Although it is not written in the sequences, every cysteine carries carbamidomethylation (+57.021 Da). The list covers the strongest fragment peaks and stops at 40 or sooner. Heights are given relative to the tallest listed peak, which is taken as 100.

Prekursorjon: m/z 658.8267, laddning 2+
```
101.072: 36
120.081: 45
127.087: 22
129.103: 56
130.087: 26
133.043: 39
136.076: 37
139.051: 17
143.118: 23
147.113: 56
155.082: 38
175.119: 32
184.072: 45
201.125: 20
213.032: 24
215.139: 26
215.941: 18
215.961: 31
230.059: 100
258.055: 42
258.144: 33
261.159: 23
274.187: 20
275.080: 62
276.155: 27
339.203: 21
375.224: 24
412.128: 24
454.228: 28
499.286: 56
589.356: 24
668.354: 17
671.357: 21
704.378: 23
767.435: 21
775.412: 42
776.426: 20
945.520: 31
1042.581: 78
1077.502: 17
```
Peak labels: y1-H2O at 129.103, y1-NH3 at 130.087, a1 at 133.043, y1 at 147.113, b2-NH3 at 258.055, y2-H2O at 258.144, b2 at 275.080, y2 at 276.155, int. PGLA at 339.203, y3 at 375.224, b4-NH3 at 412.128, int. PGLAD at 454.228, y5 at 589.356, y6 at 704.378, y7 at 775.412, y9 at 945.520, y10 at 1042.581
Likeliest peptide: CNPGLADTIVEK (almost certain, 99%)
Modified residues: only the fixed ones
Calculated monoisotopic mass: 1315.6442 Da
Mass error: -4.1 ppm
Cleavages seen: 8 of 11
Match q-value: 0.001
From protein: Glycogen phosphorylase, brain form (PYGB, P11216)
Location: 496-507
Species: Homo sapiens
Termini: one end was not made by the enzyme
Residues whose order the peaks leave open: C1-N2, G4-L5, T8-I9

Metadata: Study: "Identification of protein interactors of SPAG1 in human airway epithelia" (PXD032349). The sample under study is from Homo sapiens. The proteins were cleaved with trypsin. Measured on Q Exactive HF (HCD).